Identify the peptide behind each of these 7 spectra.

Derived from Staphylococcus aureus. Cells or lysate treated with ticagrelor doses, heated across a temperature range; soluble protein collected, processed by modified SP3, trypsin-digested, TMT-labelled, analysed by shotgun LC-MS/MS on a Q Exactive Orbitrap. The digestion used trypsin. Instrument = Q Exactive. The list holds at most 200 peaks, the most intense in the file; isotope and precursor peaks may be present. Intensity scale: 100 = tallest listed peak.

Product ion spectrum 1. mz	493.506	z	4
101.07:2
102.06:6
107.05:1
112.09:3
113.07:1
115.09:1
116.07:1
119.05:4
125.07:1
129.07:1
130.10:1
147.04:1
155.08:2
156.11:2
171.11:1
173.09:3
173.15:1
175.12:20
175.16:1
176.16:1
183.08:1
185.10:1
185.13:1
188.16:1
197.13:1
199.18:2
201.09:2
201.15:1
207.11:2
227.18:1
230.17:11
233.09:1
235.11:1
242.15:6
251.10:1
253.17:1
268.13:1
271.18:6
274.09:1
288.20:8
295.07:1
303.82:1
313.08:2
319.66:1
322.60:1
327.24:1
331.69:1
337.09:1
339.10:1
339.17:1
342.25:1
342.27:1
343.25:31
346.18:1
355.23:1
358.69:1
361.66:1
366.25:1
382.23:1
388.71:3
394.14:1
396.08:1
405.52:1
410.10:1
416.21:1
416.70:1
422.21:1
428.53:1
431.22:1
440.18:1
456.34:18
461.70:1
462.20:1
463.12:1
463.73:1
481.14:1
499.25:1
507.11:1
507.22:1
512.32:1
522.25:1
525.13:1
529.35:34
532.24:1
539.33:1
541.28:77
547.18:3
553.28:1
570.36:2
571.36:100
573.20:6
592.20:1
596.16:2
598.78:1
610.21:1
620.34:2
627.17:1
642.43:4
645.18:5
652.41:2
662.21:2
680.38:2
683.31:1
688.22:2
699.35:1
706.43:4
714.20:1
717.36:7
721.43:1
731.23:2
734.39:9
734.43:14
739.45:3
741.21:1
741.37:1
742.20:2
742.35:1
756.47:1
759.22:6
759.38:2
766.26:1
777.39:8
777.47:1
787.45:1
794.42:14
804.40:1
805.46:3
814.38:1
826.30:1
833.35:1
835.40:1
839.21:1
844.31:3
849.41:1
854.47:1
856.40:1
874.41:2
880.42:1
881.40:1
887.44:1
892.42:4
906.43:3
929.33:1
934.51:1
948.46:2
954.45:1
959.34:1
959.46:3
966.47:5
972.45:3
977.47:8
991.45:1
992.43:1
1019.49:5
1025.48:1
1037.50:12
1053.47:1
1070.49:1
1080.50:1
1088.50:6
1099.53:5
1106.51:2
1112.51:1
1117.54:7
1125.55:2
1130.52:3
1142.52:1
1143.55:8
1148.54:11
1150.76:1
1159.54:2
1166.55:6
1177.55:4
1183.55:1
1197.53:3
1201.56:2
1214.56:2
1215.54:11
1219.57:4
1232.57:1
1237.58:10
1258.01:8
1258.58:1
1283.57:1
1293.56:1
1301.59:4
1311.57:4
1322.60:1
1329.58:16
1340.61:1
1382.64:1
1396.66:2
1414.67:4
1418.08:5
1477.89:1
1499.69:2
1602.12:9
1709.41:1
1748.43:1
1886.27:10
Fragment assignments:
| m/z | ion |
|---|---|
| 175.12 | y1 +R |
| 288.20 | y2 +L |
| 201.15 | y3^2+ +L |
| 529.35 | y5 +GA |
| 642.43 | y6 +I |
| 756.47 | y7 +N |
| 966.47 | y9 +GD(ca) |
| 1037.50 | y10 +A |
| 1166.55 | y11 +E |
| 1237.58 | y12 +A |
| 343.25 | b1 +(tmt)-L |
| 456.34 | b2 +L |
| 571.36 | b3 +D |
| 734.43 | b4 +Y |
| 805.46 | b5 +A |
| 934.51 | b6 +E |
| 1215.54 | b9 +AGD(ca) |
| 1329.58 | b10 +N |
| 1499.69 | b12 +IG |
| 271.18 | y2-NH3 |
| 512.32 | y5-NH3 |
| 739.45 | y7-NH3 |
| 892.42 | y8-NH3 |
| 948.46 | y9-H2O |
| 1019.49 | y10-H2O |
| 1148.54 | y11-H2O |
| 1219.57 | y12-H2O |
| 1382.64 | y13-H2O |
| 787.45 | b5-H2O |
| 1197.53 | b9-H2O |
| 1311.57 | b10-H2O |
| 706.43 | a4 |
| 777.47 | a5 |
| 1301.59 | a10 |
| 101.07 | int. AG-CO |
| 129.07 | int. AG |
| 171.11 | int. IG |
| 173.09 | int. AE-CO |
| 183.08 | int. AE-H2O |
| 185.13 | int. AL |
| 199.18 | int. LL-CO |
| 201.09 | int. AE |
| 207.11 | int. YA-CO |
| 227.18 | int. LL |
| 235.11 | int. YA |
| 242.15 | int. IGA |
| 355.23 | int. IGAL |
| 396.08 | int. AGD(ca)N |
| 102.06 | immonium E |
| 112.09 | immonium R-NH3 |
| 230.17 | intact tag |
Potential peptides:
1) (tmt)-LLDYAEAGDNIGALLR and a calcium ion in place of two protons (+37.947 Da), position not fixed by the fragments 90%

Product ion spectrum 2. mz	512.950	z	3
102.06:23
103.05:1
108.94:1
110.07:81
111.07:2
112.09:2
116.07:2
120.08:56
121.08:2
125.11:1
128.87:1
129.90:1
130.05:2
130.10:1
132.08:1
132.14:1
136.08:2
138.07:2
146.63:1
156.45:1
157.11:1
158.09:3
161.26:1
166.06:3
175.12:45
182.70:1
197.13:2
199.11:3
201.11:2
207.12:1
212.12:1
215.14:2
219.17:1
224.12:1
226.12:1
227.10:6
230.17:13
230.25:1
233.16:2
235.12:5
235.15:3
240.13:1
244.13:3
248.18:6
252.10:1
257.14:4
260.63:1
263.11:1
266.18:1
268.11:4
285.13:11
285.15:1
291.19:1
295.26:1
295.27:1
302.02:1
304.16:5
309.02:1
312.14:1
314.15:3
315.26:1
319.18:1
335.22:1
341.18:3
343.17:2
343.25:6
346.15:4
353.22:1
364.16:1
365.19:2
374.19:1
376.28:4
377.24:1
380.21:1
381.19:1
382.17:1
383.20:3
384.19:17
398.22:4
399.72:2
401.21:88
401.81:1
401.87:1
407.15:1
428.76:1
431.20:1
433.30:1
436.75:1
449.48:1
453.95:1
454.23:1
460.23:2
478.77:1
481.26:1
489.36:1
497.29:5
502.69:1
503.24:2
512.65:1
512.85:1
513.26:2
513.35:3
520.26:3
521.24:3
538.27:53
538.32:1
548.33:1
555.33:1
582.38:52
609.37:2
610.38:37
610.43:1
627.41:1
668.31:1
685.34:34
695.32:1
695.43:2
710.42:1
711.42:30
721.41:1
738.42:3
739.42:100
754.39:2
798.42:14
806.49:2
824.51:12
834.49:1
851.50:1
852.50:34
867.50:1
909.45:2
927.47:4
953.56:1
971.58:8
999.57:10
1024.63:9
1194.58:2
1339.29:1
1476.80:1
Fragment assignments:
| m/z | ion |
|---|---|
| 175.12 | y1 +R |
| 304.16 | y2 +E |
| 401.21 | y3 +P |
| 201.11 | y3^2+ |
| 538.27 | y4 +H |
| 685.34 | y5 +F |
| 343.17 | y5^2+ |
| 798.42 | y6 +L |
| 399.72 | y6^2+ |
| 927.47 | y7 +E |
| 1194.58 | y10 +D(-h2o)GL |
| 343.25 | b1 +(tmt)-L |
| 497.29 | b3 +D(-h2o)G |
| 610.38 | b4 +L |
| 739.42 | b5 +E |
| 852.50 | b6 +L |
| 999.57 | b7 +F |
| 157.11 | y1-H2O |
| 158.09 | y1-NH3 |
| 383.20 | y3-H2O |
| 384.19 | y3-NH3 |
| 520.26 | y4-H2O |
| 521.24 | y4-NH3 |
| 260.63 | y4-H2O^2+ |
| 668.31 | y5-NH3 |
| 909.45 | y7-H2O |
| 721.41 | b5-H2O |
| 834.49 | b6-H2O |
| 315.26 | a1 |
| 582.38 | a4 |
| 711.42 | a5 |
| 824.51 | a6 |
| 971.58 | a7 |
| 199.11 | int. PE-CO |
| 207.12 | int. HP-CO |
| 227.10 | int. PE |
| 235.12 | int. HP |
| 257.14 | int. FH-CO |
| 285.13 | int. FH |
| 346.15 | int. HPE-H2O |
| 364.16 | int. HPE |
| 398.22 | int. LFH |
| 102.06 | immonium E |
| 110.07 | immonium H |
| 112.09 | immonium R-NH3 |
| 120.08 | immonium F |
| 230.17 | intact tag |
| 111.07 | immonium H isotope |
| 121.08 | immonium F isotope |
Potential peptides:
1) (tmt)-LD(-h2o)GLELFHPER 90%
PTMs: a TMT 6/10/11-plex tag on the N-terminus and dehydration on D2

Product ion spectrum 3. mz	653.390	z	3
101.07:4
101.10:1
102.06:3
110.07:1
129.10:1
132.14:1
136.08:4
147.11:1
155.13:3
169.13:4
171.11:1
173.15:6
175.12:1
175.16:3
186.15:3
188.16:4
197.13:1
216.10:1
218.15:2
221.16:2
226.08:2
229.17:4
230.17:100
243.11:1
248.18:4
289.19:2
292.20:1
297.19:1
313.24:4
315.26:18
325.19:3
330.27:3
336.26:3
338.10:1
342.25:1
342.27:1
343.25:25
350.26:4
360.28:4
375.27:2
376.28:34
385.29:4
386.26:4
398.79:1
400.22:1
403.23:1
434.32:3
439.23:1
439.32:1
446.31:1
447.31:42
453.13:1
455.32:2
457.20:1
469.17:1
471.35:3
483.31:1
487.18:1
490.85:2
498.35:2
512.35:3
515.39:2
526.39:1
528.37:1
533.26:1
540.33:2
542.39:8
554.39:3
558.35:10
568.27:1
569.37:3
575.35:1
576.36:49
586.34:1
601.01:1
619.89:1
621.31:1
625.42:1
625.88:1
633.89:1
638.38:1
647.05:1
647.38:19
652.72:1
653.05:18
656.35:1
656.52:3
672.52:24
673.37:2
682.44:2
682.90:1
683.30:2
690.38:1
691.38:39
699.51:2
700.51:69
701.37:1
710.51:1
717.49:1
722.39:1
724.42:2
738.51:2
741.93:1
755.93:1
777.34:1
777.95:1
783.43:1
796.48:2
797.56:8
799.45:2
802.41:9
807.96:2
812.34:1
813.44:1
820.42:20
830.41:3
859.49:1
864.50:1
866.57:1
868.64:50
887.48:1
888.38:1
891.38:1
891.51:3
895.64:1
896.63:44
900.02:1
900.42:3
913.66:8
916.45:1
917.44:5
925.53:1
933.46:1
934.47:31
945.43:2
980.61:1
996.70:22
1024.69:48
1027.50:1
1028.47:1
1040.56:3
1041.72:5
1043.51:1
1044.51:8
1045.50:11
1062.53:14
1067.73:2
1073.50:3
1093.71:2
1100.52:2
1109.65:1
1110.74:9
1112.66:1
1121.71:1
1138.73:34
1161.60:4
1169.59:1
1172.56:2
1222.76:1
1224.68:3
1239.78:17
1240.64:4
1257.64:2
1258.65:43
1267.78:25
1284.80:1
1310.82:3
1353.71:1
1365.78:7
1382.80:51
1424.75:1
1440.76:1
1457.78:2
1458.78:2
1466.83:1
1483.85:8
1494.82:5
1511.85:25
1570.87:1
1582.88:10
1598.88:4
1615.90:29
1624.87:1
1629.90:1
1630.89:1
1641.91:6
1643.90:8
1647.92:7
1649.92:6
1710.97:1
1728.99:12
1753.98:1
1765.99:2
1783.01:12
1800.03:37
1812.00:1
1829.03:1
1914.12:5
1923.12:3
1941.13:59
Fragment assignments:
| m/z | ion |
|---|---|
| 376.28 | y1 +K(tmt) |
| 447.31 | y2 +A |
| 576.36 | y3 +E |
| 691.38 | y4 +D |
| 820.42 | y5 +E |
| 934.47 | y6 +N |
| 1062.53 | y7 +Q |
| 1161.60 | y8 +V |
| 1258.65 | y9 +P |
| 1615.90 | y10 +K(tmt) |
| 343.25 | b1 +(tmt)-I |
| 700.51 | b2 +K(tmt) |
| 797.56 | b3 +P |
| 896.63 | b4 +V |
| 1024.69 | b5 +Q |
| 1138.73 | b6 +N |
| 1267.78 | b7 +E |
| 1382.80 | b8 +D |
| 1511.85 | b9 +E |
| 1582.88 | b10 +A |
| 558.35 | y3-H2O |
| 673.37 | y4-H2O |
| 802.41 | y5-H2O |
| 916.45 | y6-H2O |
| 917.44 | y6-NH3 |
| 1044.51 | y7-H2O |
| 1045.50 | y7-NH3 |
| 1240.64 | y9-H2O |
| 621.31 | y9-NH3^2+ |
| 1598.88 | y10-NH3 |
| 799.45 | y10-H2O^2+ |
| 1121.71 | b6-NH3 |
| 625.88 | b7-NH3^2+ |
| 1365.78 | b8-NH3 |
| 682.90 | b8-H2O^2+ |
| 1494.82 | b9-NH3 |
| 783.43 | b10-NH3^2+ |
| 315.26 | a1 |
| 672.52 | a2 |
| 868.64 | a4 |
| 996.70 | a5 |
| 1110.74 | a6 |
| 1239.78 | a7 |
| 1483.85 | a9 |
| 647.38 | prec-H2O^3+ |
| 169.13 | int. PV-CO |
| 197.13 | int. PV |
| 243.11 | int. QN |
| 325.19 | int. PVQ |
| 439.23 | int. PVQN |
| 455.32 | int. K(tmt)P |
| 487.18 | int. QNED |
| 554.39 | int. K(tmt)PV |
| 568.27 | int. PVQNE |
| 682.44 | int. K(tmt)PVQ |
| 683.30 | int. PVQNED |
| 101.07 | immonium Q |
| 102.06 | immonium E |
| 230.17 | intact tag |
Potential peptides:
1) (tmt)-IK(tmt)PVQNEDEAK(tmt) 99%
PTMs: a TMT 6/10/11-plex tag on the N-terminus, a TMT 6/10/11-plex tag on K2 and a TMT 6/10/11-plex tag on K11

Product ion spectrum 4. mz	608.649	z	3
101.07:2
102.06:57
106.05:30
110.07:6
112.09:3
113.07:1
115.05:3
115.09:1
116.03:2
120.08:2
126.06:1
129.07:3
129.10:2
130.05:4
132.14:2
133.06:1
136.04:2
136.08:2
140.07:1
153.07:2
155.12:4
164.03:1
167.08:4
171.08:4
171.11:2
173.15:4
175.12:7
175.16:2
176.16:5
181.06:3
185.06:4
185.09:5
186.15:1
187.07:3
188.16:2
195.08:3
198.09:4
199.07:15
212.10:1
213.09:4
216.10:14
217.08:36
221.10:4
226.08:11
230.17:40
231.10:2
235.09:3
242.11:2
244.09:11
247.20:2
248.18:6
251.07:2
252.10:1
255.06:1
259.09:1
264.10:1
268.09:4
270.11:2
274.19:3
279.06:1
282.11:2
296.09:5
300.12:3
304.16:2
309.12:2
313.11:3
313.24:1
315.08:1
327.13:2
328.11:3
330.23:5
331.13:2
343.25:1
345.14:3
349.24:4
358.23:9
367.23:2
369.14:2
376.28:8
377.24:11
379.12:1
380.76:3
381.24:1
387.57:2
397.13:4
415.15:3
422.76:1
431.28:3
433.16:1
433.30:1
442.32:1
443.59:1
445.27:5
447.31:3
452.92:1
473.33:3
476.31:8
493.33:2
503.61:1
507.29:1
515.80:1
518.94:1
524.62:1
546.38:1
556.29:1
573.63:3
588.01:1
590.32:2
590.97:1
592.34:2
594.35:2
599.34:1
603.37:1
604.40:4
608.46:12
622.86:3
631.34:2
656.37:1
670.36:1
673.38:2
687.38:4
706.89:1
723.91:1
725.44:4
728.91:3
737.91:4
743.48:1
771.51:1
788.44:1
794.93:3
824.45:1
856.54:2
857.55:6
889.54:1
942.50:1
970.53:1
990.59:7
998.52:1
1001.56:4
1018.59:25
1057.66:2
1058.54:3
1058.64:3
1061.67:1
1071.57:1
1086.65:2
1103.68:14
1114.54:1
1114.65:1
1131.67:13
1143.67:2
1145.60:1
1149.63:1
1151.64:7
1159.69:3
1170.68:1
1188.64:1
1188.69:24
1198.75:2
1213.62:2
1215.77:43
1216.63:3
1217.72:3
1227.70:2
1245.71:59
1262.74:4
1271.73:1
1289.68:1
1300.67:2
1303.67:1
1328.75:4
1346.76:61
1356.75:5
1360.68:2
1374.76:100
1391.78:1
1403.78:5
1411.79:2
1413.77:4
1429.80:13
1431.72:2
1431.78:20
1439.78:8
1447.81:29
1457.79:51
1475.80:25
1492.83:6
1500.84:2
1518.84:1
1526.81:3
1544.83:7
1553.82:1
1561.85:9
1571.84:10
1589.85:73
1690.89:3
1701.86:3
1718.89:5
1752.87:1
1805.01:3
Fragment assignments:
| m/z | ion |
|---|---|
| 106.05 | y1 +S |
| 235.09 | y2 +E |
| 604.40 | b3 +FVK(tmt) |
| 380.76 | b4^2+ +R |
| 889.54 | b5 +E |
| 445.27 | b5^2+ |
| 1018.59 | b6 +E |
| 1131.67 | b7 +L |
| 1188.69 | b8 +G |
| 1245.71 | b9 +G |
| 1374.76 | b10 +E |
| 1475.80 | b11 +T |
| 1589.85 | b12 +N |
| 1718.89 | b13 +E |
| 217.08 | y2-H2O |
| 331.13 | y3-H2O |
| 433.16 | y4-NH3 |
| 743.48 | b4-NH3 |
| 1001.56 | b6-NH3 |
| 1114.65 | b7-NH3 |
| 1170.68 | b8-H2O |
| 1227.70 | b9-H2O |
| 1356.75 | b10-H2O |
| 1457.79 | b11-H2O |
| 1571.84 | b12-H2O |
| 1701.86 | b13-NH3 |
| 990.59 | a6 |
| 1103.68 | a7 |
| 1217.72 | a9 |
| 1346.76 | a10 |
| 1447.81 | a11 |
| 1561.85 | a12 |
| 1690.89 | a13 |
| 115.05 | int. GG |
| 171.11 | int. LG |
| 187.07 | int. GE |
| 198.09 | int. TN-H2O |
| 213.09 | int. ET-H2O |
| 216.10 | int. TN |
| 226.08 | int. NE-H2O |
| 231.10 | int. ET |
| 244.09 | int. NE |
| 259.09 | int. EE |
| 327.13 | int. ETN-H2O |
| 345.14 | int. ETN |
| 102.06 | immonium E |
| 112.09 | immonium R-NH3 |
| 120.08 | immonium F |
| 230.17 | intact tag |
Potential peptides:
1) FVK(tmt)REELGGETNES 99%
PTMs: a TMT 6/10/11-plex tag on K3

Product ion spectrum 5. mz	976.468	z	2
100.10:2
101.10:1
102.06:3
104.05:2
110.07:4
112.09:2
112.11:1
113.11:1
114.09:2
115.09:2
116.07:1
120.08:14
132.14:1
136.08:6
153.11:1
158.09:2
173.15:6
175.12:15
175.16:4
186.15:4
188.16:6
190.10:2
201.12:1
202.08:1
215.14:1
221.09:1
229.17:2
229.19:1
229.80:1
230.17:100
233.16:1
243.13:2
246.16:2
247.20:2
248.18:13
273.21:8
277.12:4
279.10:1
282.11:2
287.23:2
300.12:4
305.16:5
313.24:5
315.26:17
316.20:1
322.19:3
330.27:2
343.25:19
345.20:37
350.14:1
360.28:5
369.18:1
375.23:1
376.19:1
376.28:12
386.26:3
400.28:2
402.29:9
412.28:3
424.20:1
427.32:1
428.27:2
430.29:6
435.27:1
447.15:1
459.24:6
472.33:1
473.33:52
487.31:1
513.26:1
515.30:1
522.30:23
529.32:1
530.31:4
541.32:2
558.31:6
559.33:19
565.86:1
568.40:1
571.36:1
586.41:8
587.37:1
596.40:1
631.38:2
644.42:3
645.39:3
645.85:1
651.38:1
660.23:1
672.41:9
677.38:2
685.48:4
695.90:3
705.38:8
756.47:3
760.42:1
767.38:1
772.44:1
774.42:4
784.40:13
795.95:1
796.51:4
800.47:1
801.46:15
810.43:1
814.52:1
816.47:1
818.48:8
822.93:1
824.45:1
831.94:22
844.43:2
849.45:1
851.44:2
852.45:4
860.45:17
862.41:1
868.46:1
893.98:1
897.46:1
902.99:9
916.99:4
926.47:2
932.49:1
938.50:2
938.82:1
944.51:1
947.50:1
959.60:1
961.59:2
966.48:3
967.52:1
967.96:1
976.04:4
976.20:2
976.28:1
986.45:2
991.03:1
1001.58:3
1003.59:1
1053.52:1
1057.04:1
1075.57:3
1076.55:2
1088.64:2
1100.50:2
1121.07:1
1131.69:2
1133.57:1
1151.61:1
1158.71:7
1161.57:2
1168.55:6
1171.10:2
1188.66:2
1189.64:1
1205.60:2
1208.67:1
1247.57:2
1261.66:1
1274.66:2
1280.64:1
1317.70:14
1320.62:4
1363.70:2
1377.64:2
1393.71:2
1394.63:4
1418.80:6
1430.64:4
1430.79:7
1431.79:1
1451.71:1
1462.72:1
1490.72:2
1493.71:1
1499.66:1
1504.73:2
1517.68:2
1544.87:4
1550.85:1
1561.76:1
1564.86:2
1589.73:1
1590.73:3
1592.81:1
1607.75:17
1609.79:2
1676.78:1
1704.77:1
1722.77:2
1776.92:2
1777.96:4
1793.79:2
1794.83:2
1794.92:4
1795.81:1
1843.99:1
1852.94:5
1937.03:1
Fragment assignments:
| m/z | ion |
|---|---|
| 175.12 | y1 +R |
| 322.19 | y2 +F |
| 435.27 | y3 +I |
| 522.30 | y4 +S |
| 784.40 | y6 +FD |
| 986.45 | y8 +SD |
| 1100.50 | y9 +N |
| 1247.57 | y10 +F |
| 1394.63 | y11 +F |
| 1493.71 | y12 +V |
| 1607.75 | y13 +N |
| 345.20 | b1 +(tmt)-N(deam) |
| 459.24 | b2 +N |
| 558.31 | b3 +V |
| 705.38 | b4 +F |
| 852.45 | b5 +F |
| 966.48 | b6 +N |
| 1053.52 | b7 +S |
| 1168.55 | b8 +D |
| 1430.64 | b10 +FD |
| 1517.68 | b11 +S |
| 158.09 | y1-NH3 |
| 305.16 | y2-NH3 |
| 767.38 | y6-NH3 |
| 1589.73 | y13-H2O |
| 1590.73 | y13-NH3 |
| 1499.66 | b11-H2O |
| 530.31 | a3 |
| 677.38 | a4 |
| 824.45 | a5 |
| 938.50 | a6 |
| 967.96 | prec-NH3^2+ |
| 350.14 | int. SDF |
| 112.09 | immonium R-NH3 |
| 120.08 | immonium F |
| 230.17 | intact tag |
Potential peptides:
1) (tmt)-N(deam)NVFFNSDFDSIFR 99%
PTMs: a TMT 6/10/11-plex tag on the N-terminus and deamidation on N1

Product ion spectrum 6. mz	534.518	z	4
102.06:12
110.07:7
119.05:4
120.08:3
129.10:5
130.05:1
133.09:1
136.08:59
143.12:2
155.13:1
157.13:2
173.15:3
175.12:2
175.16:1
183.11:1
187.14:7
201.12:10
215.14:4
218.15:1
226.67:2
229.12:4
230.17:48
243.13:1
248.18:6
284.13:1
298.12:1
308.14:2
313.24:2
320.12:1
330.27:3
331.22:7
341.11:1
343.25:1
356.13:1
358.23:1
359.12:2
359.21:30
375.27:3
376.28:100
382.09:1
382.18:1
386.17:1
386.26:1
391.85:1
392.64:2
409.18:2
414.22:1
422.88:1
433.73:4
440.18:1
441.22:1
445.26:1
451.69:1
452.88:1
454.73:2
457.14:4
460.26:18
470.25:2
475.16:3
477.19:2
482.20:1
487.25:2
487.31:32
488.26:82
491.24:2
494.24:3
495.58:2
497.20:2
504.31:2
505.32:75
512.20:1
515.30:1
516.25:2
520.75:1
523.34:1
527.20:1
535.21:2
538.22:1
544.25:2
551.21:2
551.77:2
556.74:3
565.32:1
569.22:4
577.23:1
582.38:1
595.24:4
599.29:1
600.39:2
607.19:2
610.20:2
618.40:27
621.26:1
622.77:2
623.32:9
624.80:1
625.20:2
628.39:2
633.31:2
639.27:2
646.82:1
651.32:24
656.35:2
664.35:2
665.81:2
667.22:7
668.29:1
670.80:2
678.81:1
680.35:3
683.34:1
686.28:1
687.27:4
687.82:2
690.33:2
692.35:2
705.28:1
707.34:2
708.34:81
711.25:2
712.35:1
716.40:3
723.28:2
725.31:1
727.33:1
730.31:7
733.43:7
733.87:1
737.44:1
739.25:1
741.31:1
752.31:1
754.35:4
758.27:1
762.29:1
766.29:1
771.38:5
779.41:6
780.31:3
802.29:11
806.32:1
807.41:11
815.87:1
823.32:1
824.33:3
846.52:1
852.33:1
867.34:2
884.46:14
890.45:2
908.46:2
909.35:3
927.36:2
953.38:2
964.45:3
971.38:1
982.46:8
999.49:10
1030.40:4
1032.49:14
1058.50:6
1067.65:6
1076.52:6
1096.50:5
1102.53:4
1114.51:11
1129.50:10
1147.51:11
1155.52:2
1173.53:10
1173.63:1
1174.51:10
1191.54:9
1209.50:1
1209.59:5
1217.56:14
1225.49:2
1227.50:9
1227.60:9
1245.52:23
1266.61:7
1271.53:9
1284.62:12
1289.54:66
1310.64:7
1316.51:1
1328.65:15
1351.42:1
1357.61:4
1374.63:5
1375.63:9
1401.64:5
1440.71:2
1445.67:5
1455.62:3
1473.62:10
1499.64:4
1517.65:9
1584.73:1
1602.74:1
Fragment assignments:
| m/z | ion |
|---|---|
| 376.28 | y1 +K(tmt) |
| 505.32 | y2 +E |
| 618.40 | y3 +L |
| 733.43 | y4 +D |
| 846.52 | y5 +I |
| 1114.51 | y7 +D(ca)D |
| 1227.60 | y8 +L |
| 1328.65 | y9 +T |
| 359.21 | b1 +(tmt)-E |
| 488.26 | b2 +E |
| 651.32 | b3 +Y |
| 708.34 | b4 +G |
| 807.41 | b5 +V |
| 908.46 | b6 +T |
| 1174.51 | b8 +LD(ca) |
| 1289.54 | b9 +D |
| 1517.65 | b11 +ID |
| 487.31 | y2-H2O |
| 600.39 | y3-H2O |
| 716.40 | y4-NH3 |
| 1096.50 | y7-H2O |
| 1209.59 | y8-H2O |
| 1310.64 | y9-H2O |
| 733.87 | y11-H2O^2+ |
| 470.25 | b2-H2O |
| 633.31 | b3-H2O |
| 690.33 | b4-H2O |
| 890.45 | b6-H2O |
| 1271.53 | b9-H2O |
| 1499.64 | b11-H2O |
| 331.22 | a1 |
| 460.26 | a2 |
| 623.32 | a3 |
| 680.35 | a4 |
| 779.41 | a5 |
| 712.35 | prec^3+ |
| 183.11 | int. VT-H2O |
| 187.14 | int. TL-CO |
| 201.12 | int. VT |
| 215.14 | int. TL |
| 229.12 | int. DI |
| 243.13 | int. LE |
| 382.09 | int. LD(ca)D |
| 102.06 | immonium E |
| 136.08 | immonium Y |
| 230.17 | intact tag |
Potential peptides:
1) (tmt)-EEYGVTLDDIDLEK(tmt) with a calcium ion in place of two protons (+37.947 Da); the site is not settled 90%

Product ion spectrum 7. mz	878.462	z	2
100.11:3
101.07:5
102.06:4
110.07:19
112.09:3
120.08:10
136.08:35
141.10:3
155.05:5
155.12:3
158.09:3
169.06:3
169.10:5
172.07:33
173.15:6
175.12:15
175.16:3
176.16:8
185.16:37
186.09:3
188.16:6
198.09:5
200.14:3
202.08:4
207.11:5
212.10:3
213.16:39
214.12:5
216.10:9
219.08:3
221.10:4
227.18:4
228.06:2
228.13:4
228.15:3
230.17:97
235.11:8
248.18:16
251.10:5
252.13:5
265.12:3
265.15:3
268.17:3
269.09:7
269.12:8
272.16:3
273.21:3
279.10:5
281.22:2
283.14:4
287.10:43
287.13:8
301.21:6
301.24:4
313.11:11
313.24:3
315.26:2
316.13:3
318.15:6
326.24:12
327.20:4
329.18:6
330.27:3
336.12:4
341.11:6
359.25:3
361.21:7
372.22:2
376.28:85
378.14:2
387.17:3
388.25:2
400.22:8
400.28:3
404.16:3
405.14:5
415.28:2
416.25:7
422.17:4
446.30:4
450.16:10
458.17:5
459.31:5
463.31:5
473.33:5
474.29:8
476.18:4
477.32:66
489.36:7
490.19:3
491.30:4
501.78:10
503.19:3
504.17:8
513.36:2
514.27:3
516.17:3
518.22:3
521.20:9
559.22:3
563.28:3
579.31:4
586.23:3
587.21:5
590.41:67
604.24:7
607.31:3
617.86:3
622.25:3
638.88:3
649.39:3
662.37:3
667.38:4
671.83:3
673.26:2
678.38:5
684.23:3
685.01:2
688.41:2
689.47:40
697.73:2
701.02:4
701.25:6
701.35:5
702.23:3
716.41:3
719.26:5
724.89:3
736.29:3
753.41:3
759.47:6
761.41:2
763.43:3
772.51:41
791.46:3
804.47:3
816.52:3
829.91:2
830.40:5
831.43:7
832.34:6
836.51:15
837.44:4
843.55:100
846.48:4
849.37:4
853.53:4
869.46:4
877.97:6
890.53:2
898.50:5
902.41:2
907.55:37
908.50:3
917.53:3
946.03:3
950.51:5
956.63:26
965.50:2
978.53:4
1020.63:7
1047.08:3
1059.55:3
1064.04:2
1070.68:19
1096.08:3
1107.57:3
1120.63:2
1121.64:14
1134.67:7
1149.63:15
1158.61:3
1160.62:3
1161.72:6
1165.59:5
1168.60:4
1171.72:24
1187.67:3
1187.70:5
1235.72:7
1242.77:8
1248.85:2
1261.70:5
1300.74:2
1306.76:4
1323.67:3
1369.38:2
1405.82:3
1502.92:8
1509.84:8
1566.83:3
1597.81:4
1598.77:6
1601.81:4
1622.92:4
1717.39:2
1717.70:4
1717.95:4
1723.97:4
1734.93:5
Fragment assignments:
| m/z | ion |
|---|---|
| 376.28 | y1 +K(tmt) |
| 477.32 | y2 +T |
| 590.41 | y3 +L |
| 689.47 | y4 +V |
| 836.51 | y5 +M(ox) |
| 907.55 | y6 +A |
| 1020.63 | y7 +I |
| 1134.67 | y8 +N |
| 1235.72 | y9 +T |
| 1306.76 | y10 +A |
| 172.07 | b2 +NG |
| 287.10 | b3 +D |
| 450.16 | b4 +Y |
| 521.20 | b5 +A |
| 622.25 | b6 +T |
| 736.29 | b7 +N |
| 849.37 | b8 +I |
| 359.25 | y1-NH3 |
| 459.31 | y2-H2O |
| 772.51 | y5-CH4SO |
| 843.55 | y6-CH4SO |
| 956.63 | y7-CH4SO |
| 1070.68 | y8-CH4SO |
| 1171.72 | y9-CH4SO |
| 1242.77 | y10-CH4SO |
| 1405.82 | y11-CH4SO |
| 1566.83 | y12-H2O |
| 155.05 | b2-NH3 |
| 269.09 | b3-H2O |
| 503.19 | b5-H2O |
| 504.17 | b5-NH3 |
| 604.24 | b6-H2O |
| 719.26 | b7-NH3 |
| 832.34 | b8-NH3 |
| 902.41 | b9-H2O |
| 422.17 | a4 |
| 269.12 | int. ATN-H2O |
| 287.13 | int. ATN |
| 318.15 | int. AM(ox)V |
| 329.18 | int. TNI |
| 336.12 | int. GDY |
| 400.22 | int. ATNI |
| 136.08 | immonium Y |
| 230.17 | intact tag |
Potential peptides:
1) NGDYATNIAM(ox)VLTK(tmt) 99%
PTMs: oxidation on M10 and a TMT 6/10/11-plex tag on K14